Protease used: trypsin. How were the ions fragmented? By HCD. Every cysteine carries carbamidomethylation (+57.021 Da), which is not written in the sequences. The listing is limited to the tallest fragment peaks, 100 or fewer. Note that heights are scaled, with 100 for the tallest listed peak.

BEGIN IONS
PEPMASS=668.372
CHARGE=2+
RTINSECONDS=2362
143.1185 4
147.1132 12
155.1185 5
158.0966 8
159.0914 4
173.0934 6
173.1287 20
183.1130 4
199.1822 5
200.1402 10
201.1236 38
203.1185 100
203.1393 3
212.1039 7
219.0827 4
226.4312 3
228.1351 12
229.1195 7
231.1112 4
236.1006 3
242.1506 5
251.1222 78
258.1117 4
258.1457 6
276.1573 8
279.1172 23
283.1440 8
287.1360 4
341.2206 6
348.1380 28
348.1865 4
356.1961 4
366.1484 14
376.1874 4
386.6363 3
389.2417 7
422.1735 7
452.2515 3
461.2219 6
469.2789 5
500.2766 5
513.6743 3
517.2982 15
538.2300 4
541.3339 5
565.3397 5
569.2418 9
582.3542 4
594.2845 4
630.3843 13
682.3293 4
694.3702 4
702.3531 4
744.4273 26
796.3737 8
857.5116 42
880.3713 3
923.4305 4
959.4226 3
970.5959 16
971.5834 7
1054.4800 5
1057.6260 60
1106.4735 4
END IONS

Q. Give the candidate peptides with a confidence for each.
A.
1) FMSILNLQLEK: 99%

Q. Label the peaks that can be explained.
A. y1 = 147.1132, internal SI-CO = 173.1287, internal SI-H2O = 183.1130, internal LN-CO = 200.1402, internal SI = 201.1236, internal MS = 219.0827, internal LN = 228.1351, internal LQ = 242.1506, a2 = 251.1222, y2-H2O = 258.1457, y2 = 276.1573, b2 = 279.1172, internal ILN = 341.2206, b3-H2O = 348.1380, internal NLQ = 356.1961, b3 = 366.1484, y3 = 389.2417, b4-H2O = 461.2219, internal LNLQ = 469.2789, y4-NH3 = 500.2766, y4 = 517.2982, y5 = 630.3843, y6 = 744.4273, y7 = 857.5116, y8 = 970.5959, y9 = 1057.6260

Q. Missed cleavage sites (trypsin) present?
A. There are none.

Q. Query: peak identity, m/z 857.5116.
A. That's y7 at m/z 857.5116, in other words the last 7 residues (LNLQLEK), charge 1+.